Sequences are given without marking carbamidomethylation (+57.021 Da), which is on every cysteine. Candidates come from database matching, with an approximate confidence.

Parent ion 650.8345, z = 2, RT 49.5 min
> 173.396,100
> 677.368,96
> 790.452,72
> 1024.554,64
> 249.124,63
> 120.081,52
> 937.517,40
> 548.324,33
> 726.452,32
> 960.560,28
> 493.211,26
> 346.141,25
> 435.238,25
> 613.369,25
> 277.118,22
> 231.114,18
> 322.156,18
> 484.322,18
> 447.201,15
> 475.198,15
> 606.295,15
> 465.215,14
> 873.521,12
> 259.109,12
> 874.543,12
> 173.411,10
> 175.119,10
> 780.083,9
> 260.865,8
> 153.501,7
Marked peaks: 175.119 -> y1 +R, 322.156 -> y2 +M(ox), 435.238 -> y3 +L, 548.324 -> y4 +L, 677.368 -> y5 +E, 790.452 -> y6 +L, 937.517 -> y7 +F, 1024.554 -> y8 +S, 277.118 -> b2 +EF, 484.322 -> y4-CH4SO, 613.369 -> y5-CH4SO, 726.452 -> y6-CH4SO, 873.521 -> y7-CH4SO, 259.109 -> b2-H2O, 346.141 -> b3-H2O, 493.211 -> b4-H2O, 606.295 -> b5-H2O, 249.124 -> a2, 120.081 -> Imm-F
Matches:
  EFSFLELLM(ox)R - 99%
Chemical formula: C60H93N13O17S; Calculated monoisotopic mass: 1299.6533 Da; Share of listed intensity explained: 74%; Bond coverage: 8 of 9; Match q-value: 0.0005; Order not fixed by the main ion series: E1-F2

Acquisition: The material is from Ferrimicrobium acidiphilum DSM 19497. Sample conditions: run type: fraction series; strain: DSM 19497; material: cells; fraction: basic reverse phase fraction 03. Proteins were subjected to digestion with trypsin. Run on Orbitrap Fusion, fragmented with HCD.